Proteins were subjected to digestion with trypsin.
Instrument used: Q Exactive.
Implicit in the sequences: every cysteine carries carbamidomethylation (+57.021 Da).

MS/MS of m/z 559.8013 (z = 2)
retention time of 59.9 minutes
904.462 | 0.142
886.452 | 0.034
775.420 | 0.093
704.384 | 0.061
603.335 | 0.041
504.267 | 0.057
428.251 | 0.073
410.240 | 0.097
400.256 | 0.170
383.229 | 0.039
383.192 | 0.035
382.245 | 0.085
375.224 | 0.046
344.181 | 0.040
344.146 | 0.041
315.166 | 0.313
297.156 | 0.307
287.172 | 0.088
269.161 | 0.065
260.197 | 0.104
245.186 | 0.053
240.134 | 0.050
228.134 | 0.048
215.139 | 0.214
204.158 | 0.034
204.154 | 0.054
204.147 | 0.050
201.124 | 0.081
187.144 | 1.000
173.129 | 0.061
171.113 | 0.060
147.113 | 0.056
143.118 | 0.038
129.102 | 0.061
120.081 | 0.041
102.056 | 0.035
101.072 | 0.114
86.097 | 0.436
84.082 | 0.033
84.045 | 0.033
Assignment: TLEATVEDLK (confident)
Monoisotopic mass: 1117.5867 Da
Intensity explained: 60%
Backbone bonds with an ion: 8 of 9
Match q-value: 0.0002
Residues whose order the peaks leave open: T1-L2
What each peak is: 84.045 Imm-E-H2O; 84.082 Imm-K-NH3; 86.097 Imm-L/I; 102.056 Imm-E; 129.102 y1-H2O; 147.113 y1; 173.129 TV-CO internal; 187.144 a2; 201.124 TV internal; 215.139 b2; 260.197 y2; 344.146 VED internal; 344.181 b3; 375.224 y3; 504.267 y4; 603.335 y5; 704.384 y6; 775.420 y7; 886.452 y8-H2O; 904.462 y8